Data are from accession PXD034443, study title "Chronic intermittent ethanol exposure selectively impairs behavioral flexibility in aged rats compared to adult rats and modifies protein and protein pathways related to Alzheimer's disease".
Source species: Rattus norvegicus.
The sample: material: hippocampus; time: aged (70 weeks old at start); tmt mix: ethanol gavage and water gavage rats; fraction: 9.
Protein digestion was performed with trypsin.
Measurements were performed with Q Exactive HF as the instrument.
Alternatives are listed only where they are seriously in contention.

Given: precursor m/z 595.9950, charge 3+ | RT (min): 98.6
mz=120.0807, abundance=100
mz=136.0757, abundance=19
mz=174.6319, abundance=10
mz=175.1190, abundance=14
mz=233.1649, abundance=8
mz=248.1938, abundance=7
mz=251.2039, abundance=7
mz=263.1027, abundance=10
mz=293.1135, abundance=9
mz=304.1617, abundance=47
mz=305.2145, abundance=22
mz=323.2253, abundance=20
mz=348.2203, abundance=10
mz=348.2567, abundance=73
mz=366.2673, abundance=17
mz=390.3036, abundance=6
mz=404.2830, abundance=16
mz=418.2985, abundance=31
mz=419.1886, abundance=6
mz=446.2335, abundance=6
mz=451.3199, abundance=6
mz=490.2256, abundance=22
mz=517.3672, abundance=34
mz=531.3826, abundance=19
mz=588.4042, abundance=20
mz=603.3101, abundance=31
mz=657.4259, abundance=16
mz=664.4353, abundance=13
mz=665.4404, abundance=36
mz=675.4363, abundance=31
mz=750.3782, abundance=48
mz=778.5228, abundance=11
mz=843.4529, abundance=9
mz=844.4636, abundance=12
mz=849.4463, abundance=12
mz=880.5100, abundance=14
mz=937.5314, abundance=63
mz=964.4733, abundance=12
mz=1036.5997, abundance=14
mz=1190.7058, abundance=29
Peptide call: (+304.21)-LLGSFDVFIADER
Confidence: 0.99
Modified residues: a TMTpro tag on the N-terminus
Molecular formula: C76[13C]7H129N17[15N]2O24
Monoisotopic mass: 1784.9633 Da
Mass error: -0.1 ppm
Bonds covered: 12 of 12
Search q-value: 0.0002
Protein's organism: Rattus norvegicus
Precursor neutral mass: 1784.963 Da
Stretches of unproven order: none
Peak identities:
175.1190,y1
304.1617,y2
419.1886,y3
490.2256,y4
603.3101,y5
750.3782,y6
849.4463,y7
964.4733,y8
418.2985,b1
531.3826,b2
588.4042,b3
675.4363,b4
937.5314,b6
1036.5997,b7
657.4259,b4-H2O
390.3036,a1
263.1027,int. FD
120.0807,imm F
305.2145,tag ion